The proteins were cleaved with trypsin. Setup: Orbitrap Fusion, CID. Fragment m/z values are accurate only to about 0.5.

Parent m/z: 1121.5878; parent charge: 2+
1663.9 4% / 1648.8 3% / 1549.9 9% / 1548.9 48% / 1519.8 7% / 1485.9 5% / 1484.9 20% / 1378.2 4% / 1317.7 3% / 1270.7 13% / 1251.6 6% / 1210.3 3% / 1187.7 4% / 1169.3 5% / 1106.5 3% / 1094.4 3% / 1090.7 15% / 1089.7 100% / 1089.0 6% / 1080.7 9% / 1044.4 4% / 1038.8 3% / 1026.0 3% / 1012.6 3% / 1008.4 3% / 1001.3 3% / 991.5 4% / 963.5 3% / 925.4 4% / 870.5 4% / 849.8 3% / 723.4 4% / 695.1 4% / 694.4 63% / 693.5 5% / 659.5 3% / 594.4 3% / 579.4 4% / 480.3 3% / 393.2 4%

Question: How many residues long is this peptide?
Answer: Peptide length = 16 residues.

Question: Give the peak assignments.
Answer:
y3 594.4
y4 723.4
y6 925.4
y9 1251.6
y12 1548.9
y13 1663.9
b1 393.2
b2 480.3
b3 579.4
b4 694.4
b7 991.5
b10 1317.7
b12 1519.8
b13 1648.8
b9-NH3 1187.7
a7 963.5
y12 isotope 1549.9

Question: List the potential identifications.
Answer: [TMT6plex]-YSVDPSIVNISDEM[Oxidation]AK[TMT6plex] 99%

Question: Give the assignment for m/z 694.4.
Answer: m/z 694.4, ion b4, the first 4 residues (YSVD), charge 1+.

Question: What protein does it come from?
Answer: Isoform 5 of Sodium bicarbonate cotransporter 3 (SLC4A7, Q9Y6M7-5), residues 737 to 752; the same sequence is also encoded elsewhere (other genes: 2).

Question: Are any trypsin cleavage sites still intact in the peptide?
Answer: No site was missed.